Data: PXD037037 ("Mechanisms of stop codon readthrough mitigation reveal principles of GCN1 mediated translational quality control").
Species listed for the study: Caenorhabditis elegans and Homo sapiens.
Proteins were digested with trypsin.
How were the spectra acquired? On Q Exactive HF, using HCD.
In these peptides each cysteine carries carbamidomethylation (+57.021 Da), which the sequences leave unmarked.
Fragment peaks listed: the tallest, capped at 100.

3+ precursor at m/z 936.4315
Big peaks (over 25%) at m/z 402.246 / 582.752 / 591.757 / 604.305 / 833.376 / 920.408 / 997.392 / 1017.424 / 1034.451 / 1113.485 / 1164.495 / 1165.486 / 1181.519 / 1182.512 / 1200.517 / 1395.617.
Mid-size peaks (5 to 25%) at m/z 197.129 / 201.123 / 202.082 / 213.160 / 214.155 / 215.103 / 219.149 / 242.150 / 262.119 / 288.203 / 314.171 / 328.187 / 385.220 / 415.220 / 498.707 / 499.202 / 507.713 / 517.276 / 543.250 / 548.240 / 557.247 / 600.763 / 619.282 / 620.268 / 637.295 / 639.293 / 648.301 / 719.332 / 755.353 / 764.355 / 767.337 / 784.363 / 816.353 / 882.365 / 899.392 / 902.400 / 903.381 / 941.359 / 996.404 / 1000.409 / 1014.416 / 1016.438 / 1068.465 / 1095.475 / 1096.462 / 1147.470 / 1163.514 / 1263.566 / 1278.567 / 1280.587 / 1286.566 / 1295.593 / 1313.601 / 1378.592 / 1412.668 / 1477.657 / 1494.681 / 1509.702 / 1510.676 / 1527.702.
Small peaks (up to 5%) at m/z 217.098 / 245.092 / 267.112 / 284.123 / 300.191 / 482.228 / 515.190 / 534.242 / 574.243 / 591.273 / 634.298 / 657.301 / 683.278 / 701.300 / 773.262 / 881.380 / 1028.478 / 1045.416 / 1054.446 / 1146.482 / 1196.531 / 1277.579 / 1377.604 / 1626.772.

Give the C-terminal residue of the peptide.
R = arginine.

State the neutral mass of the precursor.
The value is 2806.273 Da, the product of (m/z − 1.00728) and 3.

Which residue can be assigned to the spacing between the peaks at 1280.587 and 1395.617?
That is a gap of 115.030, so it matches aspartate (D) (residue mass 115.027).

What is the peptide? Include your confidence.
QLEEHFDDVSIVDVFNSNDSDNLR
How sure: 99%

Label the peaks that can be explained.
201.12 -> internal-SI | 202.08 -> internal-NS | 213.16 -> internal-IV | 214.16 -> a2 | 215.10 -> internal-DV | 242.15 -> b2 | 262.12 -> internal-FN | 267.11 -> internal-EH | 288.20 -> y2 | 300.19 -> internal-VSI | 314.17 -> internal-VDV | 328.19 -> internal-IVD | 385.22 -> y3-NH3 | 402.25 -> y3 | 415.22 -> internal-DVSI | 482.23 -> b4-H2O | 498.71 -> b8-H2O(2+) | 499.20 -> b8-NH3(2+) | 507.71 -> b8(2+) | 515.19 -> internal-HFDD | 517.28 -> y4 | 548.24 -> b9-H2O(2+) | 557.25 -> b9(2+) | 582.75 -> y10-NH3(2+) | 591.76 -> b10-H2O(2+) | 600.76 -> b10(2+) | 604.31 -> y5 | 619.28 -> b5-H2O | 620.27 -> b5-NH3 | 637.30 -> b5 | 648.30 -> b11-H2O(2+) | 657.30 -> b11(2+) | 719.33 -> y6 | 755.35 -> b13-H2O(2+) | 764.36 -> b13(2+) | 767.34 -> b6-NH3 | 784.36 -> b6 | 816.35 -> y7-NH3 | 833.38 -> y7 | 881.38 -> b7-H2O | 882.37 -> b7-NH3 | 899.39 -> b7 | 902.40 -> y8-H2O | 903.38 -> y8-NH3 | 920.41 -> y8 | 996.40 -> b8-H2O | 997.39 -> b8-NH3 | 1014.42 -> b8 | 1016.44 -> y9-H2O | 1017.42 -> y9-NH3 | 1034.45 -> y9 | 1095.48 -> b9-H2O | 1096.46 -> b9-NH3 | 1113.49 -> b9 | 1163.51 -> y10-H2O | 1164.50 -> y10-NH3 | 1181.52 -> y10 | 1182.51 -> b10-H2O | 1200.52 -> b10 | 1263.57 -> y11-NH3 | 1280.59 -> y11 | 1295.59 -> b11-H2O | 1313.60 -> b11 | 1377.60 -> y12-H2O | 1378.59 -> y12-NH3 | 1395.62 -> y12 | 1412.67 -> b12 | 1477.66 -> y13-NH3 | 1494.68 -> y13 | 1510.68 -> b13-NH3 | 1527.70 -> b13 | 1626.77 -> b14

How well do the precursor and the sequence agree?
The error is +1.6 ppm, given a calculated m/z of 936.4300.

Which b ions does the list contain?
b2, b5, b6, b7, b8, b9, b10, b11, b12, b13 and b14.

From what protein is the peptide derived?
Glycogenin-1 (gyg-1, H2KYQ5, Caenorhabditis elegans), residues 49 to 72.